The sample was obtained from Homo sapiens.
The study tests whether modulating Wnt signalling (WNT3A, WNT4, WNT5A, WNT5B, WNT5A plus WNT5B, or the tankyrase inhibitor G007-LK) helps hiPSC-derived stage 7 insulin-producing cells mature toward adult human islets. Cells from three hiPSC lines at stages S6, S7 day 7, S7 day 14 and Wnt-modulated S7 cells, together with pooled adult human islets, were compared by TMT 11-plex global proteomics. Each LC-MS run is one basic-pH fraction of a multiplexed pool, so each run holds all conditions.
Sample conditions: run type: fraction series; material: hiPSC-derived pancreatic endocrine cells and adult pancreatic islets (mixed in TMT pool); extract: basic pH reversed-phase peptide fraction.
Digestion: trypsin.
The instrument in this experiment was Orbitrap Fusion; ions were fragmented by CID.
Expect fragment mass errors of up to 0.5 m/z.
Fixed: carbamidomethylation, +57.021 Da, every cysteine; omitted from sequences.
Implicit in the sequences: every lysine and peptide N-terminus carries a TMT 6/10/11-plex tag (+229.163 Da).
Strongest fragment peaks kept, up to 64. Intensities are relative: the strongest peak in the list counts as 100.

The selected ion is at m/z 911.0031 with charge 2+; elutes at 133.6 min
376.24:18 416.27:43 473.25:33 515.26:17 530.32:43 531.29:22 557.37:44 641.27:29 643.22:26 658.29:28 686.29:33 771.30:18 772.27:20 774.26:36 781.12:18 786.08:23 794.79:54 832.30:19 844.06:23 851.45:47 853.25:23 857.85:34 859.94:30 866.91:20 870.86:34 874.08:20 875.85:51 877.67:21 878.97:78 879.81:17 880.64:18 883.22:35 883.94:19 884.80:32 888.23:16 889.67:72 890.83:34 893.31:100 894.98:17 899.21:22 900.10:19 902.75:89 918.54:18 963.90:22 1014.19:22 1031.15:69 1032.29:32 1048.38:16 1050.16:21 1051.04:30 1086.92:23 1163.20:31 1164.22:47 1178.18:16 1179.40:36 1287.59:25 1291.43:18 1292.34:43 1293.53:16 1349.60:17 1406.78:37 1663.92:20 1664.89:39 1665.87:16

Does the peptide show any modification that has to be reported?
None.

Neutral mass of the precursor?
Subtract 1.00728 from the m/z and multiply the result by 2: 1819.992 Da.

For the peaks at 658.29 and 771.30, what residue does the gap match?
The residue mass of leucine or isoleucine (L/I) is 113.08, which matches the gap of 113.01.

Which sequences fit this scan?
ADVQMEFIQGPK
Match probability: 99%

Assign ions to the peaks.
376.24 y1, 416.27 b2, 473.25 y2, 515.26 b3, 530.32 y3, 641.27 y4-NH3, 643.22 b4, 658.29 y4, 771.30 y5, 774.26 b5, 918.54 y6, 1291.43 b9